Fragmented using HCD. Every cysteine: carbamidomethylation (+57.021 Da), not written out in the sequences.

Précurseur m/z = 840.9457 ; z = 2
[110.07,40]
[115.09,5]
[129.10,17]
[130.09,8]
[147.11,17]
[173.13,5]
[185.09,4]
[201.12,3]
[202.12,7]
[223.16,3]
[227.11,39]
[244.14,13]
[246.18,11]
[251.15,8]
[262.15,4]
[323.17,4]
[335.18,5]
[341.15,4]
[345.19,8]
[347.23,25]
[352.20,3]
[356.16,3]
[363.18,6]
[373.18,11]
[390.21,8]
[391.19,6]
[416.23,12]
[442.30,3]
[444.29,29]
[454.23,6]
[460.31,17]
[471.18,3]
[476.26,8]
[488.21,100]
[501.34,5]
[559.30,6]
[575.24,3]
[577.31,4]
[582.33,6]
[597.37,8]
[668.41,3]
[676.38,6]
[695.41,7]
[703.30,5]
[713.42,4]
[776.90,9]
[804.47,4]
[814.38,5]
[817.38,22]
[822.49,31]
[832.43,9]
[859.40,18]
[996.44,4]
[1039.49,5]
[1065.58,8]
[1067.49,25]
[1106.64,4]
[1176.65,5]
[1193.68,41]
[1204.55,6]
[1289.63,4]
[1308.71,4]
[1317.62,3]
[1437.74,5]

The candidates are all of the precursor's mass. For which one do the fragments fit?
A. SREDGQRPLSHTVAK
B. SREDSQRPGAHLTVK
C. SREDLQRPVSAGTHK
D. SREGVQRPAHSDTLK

B.

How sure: 99%
Ions assigned: 110.07 is imm(H) | 129.10 is y1-H2O | 130.09 is y1-NH3 | 147.11 is y1 | 173.13 is TV-CO internal | 201.12 is TV internal | 223.16 is HL-CO internal | 227.11 is b2-NH3 | 244.14 is b2 | 246.18 is y2 | 251.15 is HL internal | 345.19 is a3 | 347.23 is y3 | 352.20 is HLT internal | 356.16 is b3-NH3 | 363.18 is PGAH internal | 373.18 is b3 | 442.30 is y4-H2O | 460.31 is y4 | 471.18 is b4-NH3 | 476.26 is PGAHL internal | 488.21 is b4 | 575.24 is b5 | 577.31 is PGAHLT internal | 597.37 is y5 | 668.41 is y6 | 703.30 is b6 | 804.47 is y8-H2O | 822.49 is y8 | 832.43 is precursor-NH3²⁺ | 859.40 is b7 | 996.44 is b9-NH3 | 1067.49 is b10-NH3 | 1106.64 is y10 | 1176.65 is y11-NH3 | 1193.68 is y11 | 1204.55 is b11-NH3 | 1308.71 is y12 | 1317.62 is b12-NH3 | 1437.74 is y13